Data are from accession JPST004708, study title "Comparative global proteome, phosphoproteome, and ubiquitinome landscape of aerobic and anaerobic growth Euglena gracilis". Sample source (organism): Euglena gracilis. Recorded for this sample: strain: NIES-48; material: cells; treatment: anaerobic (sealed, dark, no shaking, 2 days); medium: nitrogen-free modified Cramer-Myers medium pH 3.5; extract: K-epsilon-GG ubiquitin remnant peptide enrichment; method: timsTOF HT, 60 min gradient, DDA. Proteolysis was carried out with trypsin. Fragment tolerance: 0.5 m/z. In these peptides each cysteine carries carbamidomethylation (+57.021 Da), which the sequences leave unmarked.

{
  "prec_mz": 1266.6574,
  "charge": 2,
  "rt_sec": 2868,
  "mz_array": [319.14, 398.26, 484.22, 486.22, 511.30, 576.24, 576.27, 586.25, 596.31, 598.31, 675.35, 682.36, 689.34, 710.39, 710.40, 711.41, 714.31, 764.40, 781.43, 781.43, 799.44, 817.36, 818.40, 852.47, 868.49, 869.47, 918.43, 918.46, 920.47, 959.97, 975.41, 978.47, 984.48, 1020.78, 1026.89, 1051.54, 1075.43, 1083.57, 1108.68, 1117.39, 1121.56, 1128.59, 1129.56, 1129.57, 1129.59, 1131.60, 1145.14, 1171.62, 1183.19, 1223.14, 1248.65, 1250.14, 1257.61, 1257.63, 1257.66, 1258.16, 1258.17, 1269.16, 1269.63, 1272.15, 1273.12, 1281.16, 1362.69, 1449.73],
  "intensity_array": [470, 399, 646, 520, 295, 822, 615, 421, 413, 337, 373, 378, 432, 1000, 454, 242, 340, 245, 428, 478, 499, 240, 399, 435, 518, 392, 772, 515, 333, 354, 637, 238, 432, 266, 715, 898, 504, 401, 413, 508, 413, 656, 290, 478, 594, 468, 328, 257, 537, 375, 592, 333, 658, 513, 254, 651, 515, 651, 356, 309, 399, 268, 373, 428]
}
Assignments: 319.14 y3; 576.24 y6; 689.34 y7; 817.36 y8; 918.43 y9; 1128.59 y11; 1362.69 y13; 1449.73 y14; 484.22 b6; 710.39 b8; 781.43 b9; 868.49 b10; 1083.57 b12; 764.40 b9-NH3; 1129.56 y11 M+1
Putative IDs:
* VAGANAILASNTSSFPITQLGEASGR - 99%
Mods: none | Elemental formula: C108H178N32O38 | Mass error: +0.9 ppm | Cleavages seen: 12 of 25 | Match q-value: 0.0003 | Source protein: 3-hydroxyacyl-CoA dehydrogenase (Q84T13) | Stretches of unproven order: V1-A6, N11-T12, S14-F15, P16-I17, G21-A23, S24-R26